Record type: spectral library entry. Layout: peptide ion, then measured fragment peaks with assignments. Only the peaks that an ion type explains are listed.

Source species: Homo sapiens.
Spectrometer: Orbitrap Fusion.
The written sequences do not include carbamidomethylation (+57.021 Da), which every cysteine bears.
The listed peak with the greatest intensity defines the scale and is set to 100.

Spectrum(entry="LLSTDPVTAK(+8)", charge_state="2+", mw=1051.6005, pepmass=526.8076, mass=np.array([173.128,197.128,199.180,201.123,227.175,298.176,327.211,369.212,523.332,638.359,739.405,808.426,826.437,939.520]), RelativeIntensity=np.array([12,4,95,7,24,5,18,3,65,8,13,4,100,12]), ion=["int LS-CO","int PV","a2","int LS","b2","int PVT","y3","int PVTA","y5","y6","y7","y8-H2O","y8","y9"])
Reliability: near certain, 99%

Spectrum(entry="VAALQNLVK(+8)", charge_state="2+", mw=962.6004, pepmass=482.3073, mass=np.array([143.118,155.127,171.113,242.150,243.109,254.195,356.193,367.280,427.230,469.277,592.357,609.381,722.464,793.502,864.538]), RelativeIntensity=np.array([77,11,67,26,7,9,16,8,11,7,16,36,38,100,64]), ion=["a2","y1","b2","b3","int QN","y2","int LQN","y3","int ALQN","int LQNL","y5-NH3","y5","y6","y7","y8"])
Reliability: near certain, 99%